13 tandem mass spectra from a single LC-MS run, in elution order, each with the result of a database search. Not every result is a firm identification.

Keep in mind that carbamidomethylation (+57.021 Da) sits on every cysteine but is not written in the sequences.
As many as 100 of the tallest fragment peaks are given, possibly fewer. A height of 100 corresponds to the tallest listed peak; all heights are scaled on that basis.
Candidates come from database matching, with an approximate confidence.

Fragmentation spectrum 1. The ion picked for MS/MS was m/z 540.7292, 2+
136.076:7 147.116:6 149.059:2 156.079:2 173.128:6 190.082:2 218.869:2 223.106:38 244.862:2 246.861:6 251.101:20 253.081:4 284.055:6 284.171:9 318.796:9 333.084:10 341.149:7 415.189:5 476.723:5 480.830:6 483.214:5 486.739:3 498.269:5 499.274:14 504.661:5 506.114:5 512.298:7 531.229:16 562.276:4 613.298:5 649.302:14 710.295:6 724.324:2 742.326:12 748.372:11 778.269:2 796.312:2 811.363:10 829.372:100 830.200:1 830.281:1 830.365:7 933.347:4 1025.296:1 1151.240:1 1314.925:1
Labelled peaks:
136.076,imm. Y
333.084,b(3)
483.214,y(8) 2+
562.276,y(4)
649.302,y(5)
748.372,y(6)
Candidate: DGCVSYSHR - likely, 80%

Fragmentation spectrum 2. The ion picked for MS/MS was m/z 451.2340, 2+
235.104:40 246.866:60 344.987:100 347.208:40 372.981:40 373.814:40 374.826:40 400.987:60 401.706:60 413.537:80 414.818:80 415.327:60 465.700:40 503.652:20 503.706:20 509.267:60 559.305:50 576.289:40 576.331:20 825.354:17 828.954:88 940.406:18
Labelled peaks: none made
Candidate: none found

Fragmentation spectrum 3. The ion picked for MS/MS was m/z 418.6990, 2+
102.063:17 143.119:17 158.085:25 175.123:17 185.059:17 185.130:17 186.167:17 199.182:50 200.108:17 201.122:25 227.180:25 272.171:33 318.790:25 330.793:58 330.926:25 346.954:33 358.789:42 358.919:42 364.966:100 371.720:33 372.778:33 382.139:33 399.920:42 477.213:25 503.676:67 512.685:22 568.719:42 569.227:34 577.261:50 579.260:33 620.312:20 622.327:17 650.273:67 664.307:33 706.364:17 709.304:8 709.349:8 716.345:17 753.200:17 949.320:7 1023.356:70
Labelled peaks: none made
Candidate: no peptide assigned

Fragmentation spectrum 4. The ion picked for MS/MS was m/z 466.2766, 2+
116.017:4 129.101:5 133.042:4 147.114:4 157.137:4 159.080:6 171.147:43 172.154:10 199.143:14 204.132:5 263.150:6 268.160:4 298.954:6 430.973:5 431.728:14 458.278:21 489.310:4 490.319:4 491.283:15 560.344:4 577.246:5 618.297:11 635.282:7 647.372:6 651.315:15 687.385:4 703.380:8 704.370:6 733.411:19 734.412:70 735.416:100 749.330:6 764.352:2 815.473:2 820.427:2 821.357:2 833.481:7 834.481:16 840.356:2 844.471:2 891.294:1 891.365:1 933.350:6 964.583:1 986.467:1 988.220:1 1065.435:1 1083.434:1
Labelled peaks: none made
Candidate: unknown

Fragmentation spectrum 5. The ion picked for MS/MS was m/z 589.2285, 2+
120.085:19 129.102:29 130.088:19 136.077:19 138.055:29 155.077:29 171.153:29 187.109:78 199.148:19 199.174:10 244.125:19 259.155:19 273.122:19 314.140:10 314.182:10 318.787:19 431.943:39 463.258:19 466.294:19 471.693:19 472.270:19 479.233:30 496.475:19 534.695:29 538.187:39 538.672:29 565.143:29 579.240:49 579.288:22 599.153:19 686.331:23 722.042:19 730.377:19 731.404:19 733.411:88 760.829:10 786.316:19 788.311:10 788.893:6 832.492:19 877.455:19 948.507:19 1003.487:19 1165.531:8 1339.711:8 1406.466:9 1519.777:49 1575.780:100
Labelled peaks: none made
Candidate: no reliable match

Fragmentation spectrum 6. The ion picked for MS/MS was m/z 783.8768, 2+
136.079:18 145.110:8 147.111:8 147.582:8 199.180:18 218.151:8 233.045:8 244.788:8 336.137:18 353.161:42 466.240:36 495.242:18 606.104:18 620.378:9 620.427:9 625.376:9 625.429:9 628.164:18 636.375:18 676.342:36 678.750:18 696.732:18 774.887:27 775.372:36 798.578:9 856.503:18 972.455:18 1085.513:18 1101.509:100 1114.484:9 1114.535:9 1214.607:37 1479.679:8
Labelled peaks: none made
Candidate: unassigned

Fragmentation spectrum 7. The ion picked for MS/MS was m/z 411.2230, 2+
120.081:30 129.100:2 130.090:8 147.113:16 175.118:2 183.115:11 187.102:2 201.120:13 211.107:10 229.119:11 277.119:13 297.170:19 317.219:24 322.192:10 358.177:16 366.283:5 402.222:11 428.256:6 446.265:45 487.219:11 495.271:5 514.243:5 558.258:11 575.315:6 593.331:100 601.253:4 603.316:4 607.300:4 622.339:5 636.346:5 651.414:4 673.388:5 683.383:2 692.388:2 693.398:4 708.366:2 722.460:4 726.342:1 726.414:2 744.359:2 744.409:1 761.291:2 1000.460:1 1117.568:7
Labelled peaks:
120.081,imm. F
147.113,y(1)
201.120,a(2)
211.107,b(2)-H2O
229.119,b(2)
277.119,internal-FE
297.170,y(5) 2+
317.219,y(3)
358.177,b(3)-H2O
402.222,prec-H2O 2+
428.256,y(4)-H2O
446.265,y(4)
487.219,b(4)-H2O
558.258,b(5)-H2O
575.315,y(5)-H2O
593.331,y(5)
692.388,y(6)
Candidate: EVFEAVK - probable, 90%
Bond coverage: 5 of 6; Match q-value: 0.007; Order not shown by the fragments: A5-V6

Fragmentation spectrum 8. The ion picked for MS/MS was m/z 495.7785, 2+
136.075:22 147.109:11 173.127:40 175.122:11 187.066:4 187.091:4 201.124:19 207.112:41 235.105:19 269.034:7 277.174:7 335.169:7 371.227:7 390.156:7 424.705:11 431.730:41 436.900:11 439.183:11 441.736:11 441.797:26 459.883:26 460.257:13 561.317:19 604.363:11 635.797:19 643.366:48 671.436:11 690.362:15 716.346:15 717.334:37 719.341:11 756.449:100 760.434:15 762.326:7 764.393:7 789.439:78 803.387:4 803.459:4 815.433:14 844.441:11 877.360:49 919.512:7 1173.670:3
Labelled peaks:
136.075,imm. Y
207.112,a(2)
235.105,b(2)
460.257,y(7) 2+
561.317,b(5)
643.366,y(5)
756.449,y(6)
844.441,b(7)
919.512,y(7)
Candidate: AYLGRPWK - probable, 85%
Bond coverage: 5 of 7; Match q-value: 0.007; Order not shown by the fragments: G4-R5, P6-W7

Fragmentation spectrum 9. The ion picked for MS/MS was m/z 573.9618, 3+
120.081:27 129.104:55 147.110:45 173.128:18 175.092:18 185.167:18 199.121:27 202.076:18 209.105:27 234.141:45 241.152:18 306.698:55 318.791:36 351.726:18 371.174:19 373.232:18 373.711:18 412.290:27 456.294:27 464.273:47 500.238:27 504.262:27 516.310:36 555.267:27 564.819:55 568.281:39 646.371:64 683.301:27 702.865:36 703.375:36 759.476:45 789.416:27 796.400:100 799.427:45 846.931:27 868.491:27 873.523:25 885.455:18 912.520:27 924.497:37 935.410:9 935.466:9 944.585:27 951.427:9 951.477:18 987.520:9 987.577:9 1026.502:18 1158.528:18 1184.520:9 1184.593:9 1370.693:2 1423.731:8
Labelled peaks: none made
Candidate: unknown

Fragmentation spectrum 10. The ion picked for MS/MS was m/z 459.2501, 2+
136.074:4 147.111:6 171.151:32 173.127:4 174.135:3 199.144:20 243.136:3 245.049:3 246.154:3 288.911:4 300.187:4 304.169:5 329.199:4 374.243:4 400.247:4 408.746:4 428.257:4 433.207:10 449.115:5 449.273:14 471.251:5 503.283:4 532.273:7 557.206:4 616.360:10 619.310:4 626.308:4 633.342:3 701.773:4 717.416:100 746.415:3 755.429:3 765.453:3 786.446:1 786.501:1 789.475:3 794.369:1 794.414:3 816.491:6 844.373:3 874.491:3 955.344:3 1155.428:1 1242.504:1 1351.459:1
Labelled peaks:
147.111,y(1)
243.136,y(4)-H2O 2+
503.283,y(4)
616.360,y(5)
717.416,y(6)
Candidate: AETLLNEK - possible, 50%

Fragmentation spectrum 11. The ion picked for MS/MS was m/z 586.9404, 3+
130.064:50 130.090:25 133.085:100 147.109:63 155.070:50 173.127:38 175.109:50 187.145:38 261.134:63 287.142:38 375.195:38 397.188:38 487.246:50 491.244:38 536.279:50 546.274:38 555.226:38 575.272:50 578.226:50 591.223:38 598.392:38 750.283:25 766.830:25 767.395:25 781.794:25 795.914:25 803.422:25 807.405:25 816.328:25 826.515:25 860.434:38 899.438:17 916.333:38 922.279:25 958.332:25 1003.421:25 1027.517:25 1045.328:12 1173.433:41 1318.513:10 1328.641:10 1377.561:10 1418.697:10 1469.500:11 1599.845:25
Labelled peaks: none made
Candidate: unknown

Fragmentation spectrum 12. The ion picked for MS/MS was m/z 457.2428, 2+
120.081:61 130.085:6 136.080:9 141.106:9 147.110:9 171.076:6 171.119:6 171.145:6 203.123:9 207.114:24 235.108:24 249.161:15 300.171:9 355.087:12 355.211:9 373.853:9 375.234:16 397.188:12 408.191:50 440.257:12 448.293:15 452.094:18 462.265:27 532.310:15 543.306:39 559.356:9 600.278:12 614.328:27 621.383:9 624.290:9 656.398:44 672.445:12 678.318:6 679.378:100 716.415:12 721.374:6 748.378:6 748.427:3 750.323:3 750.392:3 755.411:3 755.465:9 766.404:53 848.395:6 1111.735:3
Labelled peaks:
120.081,imm. F
130.085,y(1)-NH3
147.110,y(1)
207.114,a(2)
235.108,b(2)
532.310,y(5)
678.318,b(6)-H2O
679.378,y(6)
766.404,y(7)
Candidate: FSFLNSAK - possible, 60%

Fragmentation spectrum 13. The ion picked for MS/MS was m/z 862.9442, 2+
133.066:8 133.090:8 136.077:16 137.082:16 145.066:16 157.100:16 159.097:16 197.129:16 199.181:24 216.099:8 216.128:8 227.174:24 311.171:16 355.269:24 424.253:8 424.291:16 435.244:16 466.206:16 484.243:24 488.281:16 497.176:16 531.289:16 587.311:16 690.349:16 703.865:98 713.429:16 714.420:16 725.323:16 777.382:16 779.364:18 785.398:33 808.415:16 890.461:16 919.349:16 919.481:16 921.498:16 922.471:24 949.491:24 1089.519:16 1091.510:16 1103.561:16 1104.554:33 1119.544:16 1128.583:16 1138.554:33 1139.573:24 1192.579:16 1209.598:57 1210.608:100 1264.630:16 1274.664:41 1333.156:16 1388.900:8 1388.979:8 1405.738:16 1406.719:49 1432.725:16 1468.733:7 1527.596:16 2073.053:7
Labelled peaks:
136.077,imm. Y
157.100,b(2)
587.311,b(6)
785.398,b(8)-H2O
922.471,y(8)
1138.554,y(10)
1192.579,y(11)-NH3
1209.598,y(11)
1405.738,y(13)
Candidate: VGYPVATDALDALYEK - possible, 50%

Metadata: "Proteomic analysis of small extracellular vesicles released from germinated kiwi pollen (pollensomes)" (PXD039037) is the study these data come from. Species of origin: Actinidia chinensis. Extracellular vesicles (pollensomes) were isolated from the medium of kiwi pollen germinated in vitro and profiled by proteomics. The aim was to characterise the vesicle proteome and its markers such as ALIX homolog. The protease here was trypsin. Recorded on TripleTOF 6600.